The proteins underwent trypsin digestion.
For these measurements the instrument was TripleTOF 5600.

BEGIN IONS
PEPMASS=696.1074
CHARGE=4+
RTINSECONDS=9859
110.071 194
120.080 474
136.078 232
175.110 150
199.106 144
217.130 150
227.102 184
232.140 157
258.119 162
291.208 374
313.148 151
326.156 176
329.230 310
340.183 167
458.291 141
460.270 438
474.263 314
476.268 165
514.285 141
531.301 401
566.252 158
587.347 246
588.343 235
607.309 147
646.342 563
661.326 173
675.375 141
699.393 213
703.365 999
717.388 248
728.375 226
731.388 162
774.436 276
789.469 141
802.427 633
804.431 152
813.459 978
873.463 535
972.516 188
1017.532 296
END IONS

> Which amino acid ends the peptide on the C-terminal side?
R, that is, arginine.

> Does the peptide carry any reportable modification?
Yes, list an iTRAQ 4-plex tag on the N-terminus.

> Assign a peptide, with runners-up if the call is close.
1. (itraq4)-ALMADGVAVQEVGDYTGFPELLEGR (prob. 99%)

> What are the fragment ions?
- imm(F), 120.08
- imm(Y), 136.08
- internal PE-CO, 199.11
- internal PE, 227.10
- y2, 232.14
- b2, 329.23
- b3, 460.27
- y4, 474.26
- b4, 531.30
- y5, 587.35
- b5, 646.34
- b6, 703.37
- b7, 802.43
- y7, 813.46
- b8, 873.46
- b9, 972.52
- y9, 1017.53

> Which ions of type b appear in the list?
b2, b3, b4, b5, b6, b7, b8 and b9.

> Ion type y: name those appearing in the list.
y2, y4, y5, y7 and y9.

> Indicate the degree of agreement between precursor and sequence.
We calculate m/z 696.1026, so the error is +6.9 ppm.

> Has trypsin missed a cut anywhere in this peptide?
No missed cleavages.